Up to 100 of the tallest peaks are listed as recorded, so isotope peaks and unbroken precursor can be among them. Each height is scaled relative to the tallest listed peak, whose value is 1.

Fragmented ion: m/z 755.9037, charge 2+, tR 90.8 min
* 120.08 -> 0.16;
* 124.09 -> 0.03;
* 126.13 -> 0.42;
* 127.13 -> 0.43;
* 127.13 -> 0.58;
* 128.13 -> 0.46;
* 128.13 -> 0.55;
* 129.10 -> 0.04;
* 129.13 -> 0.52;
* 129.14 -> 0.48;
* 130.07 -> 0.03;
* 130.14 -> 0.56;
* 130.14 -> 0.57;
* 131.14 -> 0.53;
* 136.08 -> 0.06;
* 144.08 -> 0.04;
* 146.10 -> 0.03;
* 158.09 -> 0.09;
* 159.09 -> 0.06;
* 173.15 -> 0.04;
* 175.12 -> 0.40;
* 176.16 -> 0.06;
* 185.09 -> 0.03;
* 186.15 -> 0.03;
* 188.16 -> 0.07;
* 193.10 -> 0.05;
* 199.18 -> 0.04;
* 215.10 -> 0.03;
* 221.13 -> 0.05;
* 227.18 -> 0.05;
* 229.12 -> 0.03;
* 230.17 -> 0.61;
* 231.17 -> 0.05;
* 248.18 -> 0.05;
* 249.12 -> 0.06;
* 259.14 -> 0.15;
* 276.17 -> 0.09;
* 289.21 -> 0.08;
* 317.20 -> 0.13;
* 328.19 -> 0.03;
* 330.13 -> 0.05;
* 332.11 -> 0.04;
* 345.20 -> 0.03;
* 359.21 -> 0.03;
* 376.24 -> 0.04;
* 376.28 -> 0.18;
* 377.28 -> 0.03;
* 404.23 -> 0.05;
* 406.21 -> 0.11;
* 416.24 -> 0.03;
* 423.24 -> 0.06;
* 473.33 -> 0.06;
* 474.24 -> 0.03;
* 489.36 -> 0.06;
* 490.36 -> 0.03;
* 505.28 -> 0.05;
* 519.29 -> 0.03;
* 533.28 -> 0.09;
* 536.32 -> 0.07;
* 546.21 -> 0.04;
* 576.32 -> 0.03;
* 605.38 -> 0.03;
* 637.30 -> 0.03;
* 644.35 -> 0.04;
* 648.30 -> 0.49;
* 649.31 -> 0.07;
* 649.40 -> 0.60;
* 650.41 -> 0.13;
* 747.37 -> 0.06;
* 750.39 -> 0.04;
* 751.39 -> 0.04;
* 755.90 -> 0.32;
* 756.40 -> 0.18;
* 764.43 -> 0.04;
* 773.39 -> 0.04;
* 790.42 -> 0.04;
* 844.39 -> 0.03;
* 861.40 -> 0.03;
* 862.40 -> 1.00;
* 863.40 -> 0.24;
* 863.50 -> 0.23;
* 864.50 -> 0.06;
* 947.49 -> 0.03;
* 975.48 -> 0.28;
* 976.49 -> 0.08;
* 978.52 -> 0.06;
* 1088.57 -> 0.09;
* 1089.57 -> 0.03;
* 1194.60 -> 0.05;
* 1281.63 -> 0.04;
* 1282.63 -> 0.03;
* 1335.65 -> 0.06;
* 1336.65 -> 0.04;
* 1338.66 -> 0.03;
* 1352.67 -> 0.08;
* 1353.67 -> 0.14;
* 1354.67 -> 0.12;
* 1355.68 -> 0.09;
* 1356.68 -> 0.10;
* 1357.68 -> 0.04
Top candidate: (tmt)-SSEDVDIIFTR
Posterior probability: 0.99
Alternative assignments: nothing close
Molecular formula: C63[13C]4H108N15[15N]O23; Explained intensity: 84%; Backbone bonds with an ion: 10 of 10; Source protein: Rap guanine nucleotide exchange factor 4 (Rapgef4, Q9EQZ6); Residues: 27-37; Precursor neutral mass: 1509.793 Da; Order not shown by the fragments: none
Peak annotations: 175.12 -> y1+; 276.17 -> y2+; 423.24 -> y3+; 536.32 -> y4+; 649.40 -> y5+; 764.43 -> y6+; 863.50 -> y7+; 978.52 -> y8+; 1194.60 -> y10+; 317.20 -> b1+; 404.23 -> b2+; 533.28 -> b3+; 648.30 -> b4+; 747.37 -> b5+; 862.40 -> b6+; 975.48 -> b7+; 1088.57 -> b8+; 158.09 -> y1-NH3+; 259.14 -> y2-NH3+; 406.21 -> y3-NH3+; 519.29 -> y4-NH3+; 844.39 -> b6-H2O+; 289.21 -> a1+; 376.24 -> a2+; 505.28 -> a3+; 947.49 -> a7+; 755.90 -> precursor++; 199.18 -> internal II-CO; 215.10 -> internal DV; 221.13 -> internal FT-CO; 227.18 -> internal II; 229.12 -> internal DI; 249.12 -> internal FT; 328.19 -> internal VDI; 330.13 -> internal DVD; 332.11 -> internal SED; 120.08 -> imm. F; 230.17 -> tag ion; 126.13 -> reporter; 127.13 -> reporter; 127.13 -> reporter; 128.13 -> reporter; 128.13 -> reporter; 129.13 -> reporter; 129.14 -> reporter; 130.14 -> reporter; 130.14 -> reporter; 131.14 -> reporter; 231.17 -> tag ion M+1; 649.31 -> b4+ M+1; 650.41 -> y5+ M+1; 756.40 -> precursor++ M+1; 863.40 -> b6+ M+1; 864.50 -> y7+ M+1; 976.49 -> b7+ M+1; 1089.57 -> b8+ M+1

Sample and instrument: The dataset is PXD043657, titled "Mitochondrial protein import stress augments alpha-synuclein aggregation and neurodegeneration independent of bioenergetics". Biological source: Mus musculus. The digesting enzyme was trypsin. Instrument for these spectra: Orbitrap Fusion Lumos.